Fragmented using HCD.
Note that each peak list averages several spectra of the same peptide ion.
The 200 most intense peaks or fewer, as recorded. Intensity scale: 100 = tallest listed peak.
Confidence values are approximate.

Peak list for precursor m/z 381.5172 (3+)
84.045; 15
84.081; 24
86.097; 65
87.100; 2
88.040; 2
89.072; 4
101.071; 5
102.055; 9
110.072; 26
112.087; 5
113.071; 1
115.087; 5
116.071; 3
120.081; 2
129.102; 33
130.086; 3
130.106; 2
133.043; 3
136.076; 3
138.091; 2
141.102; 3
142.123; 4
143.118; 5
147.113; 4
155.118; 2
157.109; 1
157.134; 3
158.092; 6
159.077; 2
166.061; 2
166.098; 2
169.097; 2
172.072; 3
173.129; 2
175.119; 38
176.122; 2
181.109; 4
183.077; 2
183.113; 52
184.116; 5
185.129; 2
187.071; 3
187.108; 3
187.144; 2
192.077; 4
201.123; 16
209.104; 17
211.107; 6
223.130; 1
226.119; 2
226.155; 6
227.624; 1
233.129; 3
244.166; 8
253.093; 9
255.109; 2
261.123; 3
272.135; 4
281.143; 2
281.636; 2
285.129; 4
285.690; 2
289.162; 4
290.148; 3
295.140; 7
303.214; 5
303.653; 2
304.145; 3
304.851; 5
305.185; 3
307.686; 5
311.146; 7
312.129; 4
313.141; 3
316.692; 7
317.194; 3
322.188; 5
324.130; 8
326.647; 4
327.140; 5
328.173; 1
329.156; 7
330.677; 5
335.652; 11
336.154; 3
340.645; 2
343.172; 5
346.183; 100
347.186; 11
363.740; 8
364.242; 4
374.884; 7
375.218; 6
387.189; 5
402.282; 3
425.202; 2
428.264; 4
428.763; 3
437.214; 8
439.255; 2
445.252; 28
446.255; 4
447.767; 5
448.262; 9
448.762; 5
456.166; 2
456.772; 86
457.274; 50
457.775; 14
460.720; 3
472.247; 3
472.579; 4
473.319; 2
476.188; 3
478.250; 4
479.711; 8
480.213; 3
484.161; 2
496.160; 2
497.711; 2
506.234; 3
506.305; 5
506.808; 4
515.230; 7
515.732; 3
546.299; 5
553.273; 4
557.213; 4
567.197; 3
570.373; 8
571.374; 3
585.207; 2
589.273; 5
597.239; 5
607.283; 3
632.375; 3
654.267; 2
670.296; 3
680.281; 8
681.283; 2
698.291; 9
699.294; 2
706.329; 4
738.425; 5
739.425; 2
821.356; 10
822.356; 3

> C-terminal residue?
Residue: arginine (R).

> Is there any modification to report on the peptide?
Yes, namely carbamidomethylation on C5.

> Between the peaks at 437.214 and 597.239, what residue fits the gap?
It works out to 160.025, which fits cysteine (C) with carbamidomethylation (residue mass 160.031).

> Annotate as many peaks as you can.
175.119: y1 +R; 289.162: y2 +N; 346.183: y3 +G; 445.252: y4 +V; 223.130: y4++; 546.299: y5 +T; 706.329: y6 +C[Carbamidomethyl]; 821.356: y7 +D; 479.711: y8++ +H; 515.230: y9++ +A; 185.129: b2 +IA; 322.188: b3 +H; 437.214: b4 +D; 597.239: b5 +C[Carbamidomethyl]; 698.291: b6 +T; 157.109: y1-H2O; 158.092: y1-NH3; 272.135: y2-NH3; 328.173: y3-H2O; 329.156: y3-NH3; 680.281: b6-H2O; 340.645: b6-H2O++; 157.134: a2; 670.296: a6; 324.130: internal-AHD; 476.188: internal-DC[Carbamidomethyl]TV; 484.161: internal-AHDC[Carbamidomethyl]; 86.097: immonium L/I; 88.040: immonium D; 110.072: immonium H; 112.087: immonium R-NH3; 133.043: immonium C(cam); 87.100: immonium L/I M+1; 176.122: y1 M+1; 347.186: y3 M+1; 446.255: y4 M+1; 480.213: y8++ M+1; 515.732: y9++ M+1; 681.283: b6-H2O M+1; 699.294: b6 M+1; 822.356: y7 M+1

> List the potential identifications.
1. IAHDC[Carbamidomethyl]TVGNR (99%)